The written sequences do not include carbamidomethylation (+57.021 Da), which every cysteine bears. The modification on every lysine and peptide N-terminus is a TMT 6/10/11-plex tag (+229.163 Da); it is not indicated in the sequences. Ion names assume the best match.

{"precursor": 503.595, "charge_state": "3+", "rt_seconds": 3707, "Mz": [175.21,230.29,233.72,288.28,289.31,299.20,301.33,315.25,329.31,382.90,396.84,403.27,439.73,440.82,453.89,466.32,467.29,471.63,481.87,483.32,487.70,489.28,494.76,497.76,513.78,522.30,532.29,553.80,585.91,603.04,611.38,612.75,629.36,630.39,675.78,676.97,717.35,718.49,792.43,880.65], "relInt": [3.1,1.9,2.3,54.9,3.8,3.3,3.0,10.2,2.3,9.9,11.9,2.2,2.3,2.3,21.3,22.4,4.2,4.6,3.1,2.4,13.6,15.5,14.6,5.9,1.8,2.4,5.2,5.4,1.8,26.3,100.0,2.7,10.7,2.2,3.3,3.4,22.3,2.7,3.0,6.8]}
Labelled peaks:
175.21  y1
233.72  b2^2
288.28  y2
301.33  a1
315.25  b3^2
329.31  b1
396.84  b4^2
403.27  y3
440.82  y7^2
453.89  b5^2
466.32  b2
467.29  b2 13C
489.28  b6^2
522.30  y8^2
532.29  y4
553.80  b7^2
611.38  b8^2 or b3-H2O
629.36  b3
630.39  b3 13C
717.35  y6
718.49  y6 13C
792.43  b4
Leading candidate: VHYYNAEDLR
Confidence in the match: 99%
Could also be: none
Elemental formula: C65[13C]4H102N17[15N]O20; Backbone bonds with an ion: 9 of 9; Protein match: Malate dehydrogenase (PAPYR_213, A0ABQ8UWY7); Protein's organism: Paratrimastix pyriformis

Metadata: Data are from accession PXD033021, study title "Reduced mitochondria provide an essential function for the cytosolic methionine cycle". The sample derives from Paratrimastix pyriformis. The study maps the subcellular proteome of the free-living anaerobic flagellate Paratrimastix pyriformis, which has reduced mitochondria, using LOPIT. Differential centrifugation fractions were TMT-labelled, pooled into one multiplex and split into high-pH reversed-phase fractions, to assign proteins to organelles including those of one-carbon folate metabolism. Sample details: material: cells; tmt channels: differential centrifugation subcellular fractions (LOPIT). Peptides were produced with trypsin as the protease. Acquired on Orbitrap Fusion with CID. Fragments were measured at unit resolution, so match them within 0.5 m/z.